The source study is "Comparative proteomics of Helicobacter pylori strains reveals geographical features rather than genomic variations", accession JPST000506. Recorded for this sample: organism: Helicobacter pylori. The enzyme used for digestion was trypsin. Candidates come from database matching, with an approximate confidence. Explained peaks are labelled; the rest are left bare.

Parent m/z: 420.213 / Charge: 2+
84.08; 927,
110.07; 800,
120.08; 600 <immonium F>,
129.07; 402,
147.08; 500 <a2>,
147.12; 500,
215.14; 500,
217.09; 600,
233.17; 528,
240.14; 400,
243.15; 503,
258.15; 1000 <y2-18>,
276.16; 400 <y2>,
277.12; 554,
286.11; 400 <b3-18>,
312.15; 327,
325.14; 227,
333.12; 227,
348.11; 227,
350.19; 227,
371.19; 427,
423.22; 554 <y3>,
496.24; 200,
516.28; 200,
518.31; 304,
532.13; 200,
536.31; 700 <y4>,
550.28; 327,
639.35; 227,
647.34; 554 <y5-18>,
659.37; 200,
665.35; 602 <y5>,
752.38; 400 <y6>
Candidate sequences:
1) SSELFEK, 99%
Modified residues: none
Calculated mass: 838.4072 Da
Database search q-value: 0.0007
Species: Helicobacter pylori
Neutral mass: 838.411 Da
Order not fixed by the main ion series: E6-K7